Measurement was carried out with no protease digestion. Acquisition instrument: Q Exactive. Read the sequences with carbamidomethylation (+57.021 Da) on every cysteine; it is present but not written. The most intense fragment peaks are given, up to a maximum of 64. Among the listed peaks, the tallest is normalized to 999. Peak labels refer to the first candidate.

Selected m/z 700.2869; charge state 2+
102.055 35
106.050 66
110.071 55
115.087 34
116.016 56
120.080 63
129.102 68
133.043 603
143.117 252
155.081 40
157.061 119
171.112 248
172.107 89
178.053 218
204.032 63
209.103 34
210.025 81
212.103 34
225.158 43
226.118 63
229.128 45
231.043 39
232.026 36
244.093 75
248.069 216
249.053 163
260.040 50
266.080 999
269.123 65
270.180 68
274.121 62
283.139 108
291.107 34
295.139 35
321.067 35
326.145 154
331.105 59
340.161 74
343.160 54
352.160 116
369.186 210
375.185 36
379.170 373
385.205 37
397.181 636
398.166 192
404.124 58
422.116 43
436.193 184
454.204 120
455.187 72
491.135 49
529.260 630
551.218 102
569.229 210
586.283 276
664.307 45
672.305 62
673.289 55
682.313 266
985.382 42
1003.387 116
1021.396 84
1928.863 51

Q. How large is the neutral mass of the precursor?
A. 1398.559 Da, calculated as (m/z − 1.00728) × 2.

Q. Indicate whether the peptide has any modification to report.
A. None to report.

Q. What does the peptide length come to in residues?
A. Residue count: 12.

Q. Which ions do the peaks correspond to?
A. y1 +S at 106.050; y2 +C at 266.080; y3 +I at 379.170; b2 +GI at 171.112; b3 +V at 270.180; b4 +D at 385.205; b6 +QC at 673.289; b9 +CTS at 1021.396; y2-H2O at 248.069; b9-H2O at 1003.387; a2 at 143.117; int. VDQ at 343.160; int. DQC at 404.124; int. CCT at 422.116; imm(C(cam)) at 133.043

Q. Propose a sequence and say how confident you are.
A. GIVDQCCTSICS (99%)

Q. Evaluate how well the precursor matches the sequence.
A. Calculated m/z 700.2862 implies an error of +1.1 ppm.

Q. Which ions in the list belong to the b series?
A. b2, b3, b4, b6 and b9.